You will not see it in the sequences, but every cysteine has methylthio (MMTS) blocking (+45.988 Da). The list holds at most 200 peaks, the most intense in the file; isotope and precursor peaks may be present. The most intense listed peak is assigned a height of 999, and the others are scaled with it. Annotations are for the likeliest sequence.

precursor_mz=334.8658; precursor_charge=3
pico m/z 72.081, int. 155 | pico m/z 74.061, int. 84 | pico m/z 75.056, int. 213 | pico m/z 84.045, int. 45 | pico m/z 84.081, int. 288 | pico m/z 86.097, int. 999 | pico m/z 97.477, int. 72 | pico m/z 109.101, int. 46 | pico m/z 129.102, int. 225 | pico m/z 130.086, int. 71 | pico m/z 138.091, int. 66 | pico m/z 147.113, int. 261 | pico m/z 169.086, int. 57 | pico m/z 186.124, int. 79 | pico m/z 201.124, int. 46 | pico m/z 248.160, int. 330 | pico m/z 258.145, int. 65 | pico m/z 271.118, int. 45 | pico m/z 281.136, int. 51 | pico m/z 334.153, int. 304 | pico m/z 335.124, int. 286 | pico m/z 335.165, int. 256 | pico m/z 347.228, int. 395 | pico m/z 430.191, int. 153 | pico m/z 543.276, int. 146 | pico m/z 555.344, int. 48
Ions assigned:
imm L/I: 86.10
y3: 347.23
y2: 248.16
imm K-NH3: 84.08
y1: 147.11
y1-H2O: 129.10
imm V: 72.08
b4: 430.19
b5: 543.28
y1++: 74.06
b2: 186.12
y1-NH3: 130.09
internal KE: 258.15
internal VT: 201.12
imm E-H2O: 84.05
What it could be:
- GKEDLLVTK (99%)
Chemical formula: C44H79N11O15; Calculated mass: 1001.5757 Da; Mass error: -0.1 ppm; Bonds covered: 6 of 8; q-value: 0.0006; Organism: Saccharomyces cerevisiae; Residues whose order the peaks leave open: G1-K2, E3-D4

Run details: Organism of origin: Saccharomyces cerevisiae. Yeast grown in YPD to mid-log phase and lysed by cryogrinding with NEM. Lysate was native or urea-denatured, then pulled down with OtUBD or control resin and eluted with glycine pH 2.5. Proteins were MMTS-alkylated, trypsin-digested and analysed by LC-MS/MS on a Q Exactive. Experimental condition: material: whole cell lysate, affinity pulldown eluate; medium: YPD; time: mid-exponential phase. Peptides were produced with trypsin as the protease. The data come from Q Exactive.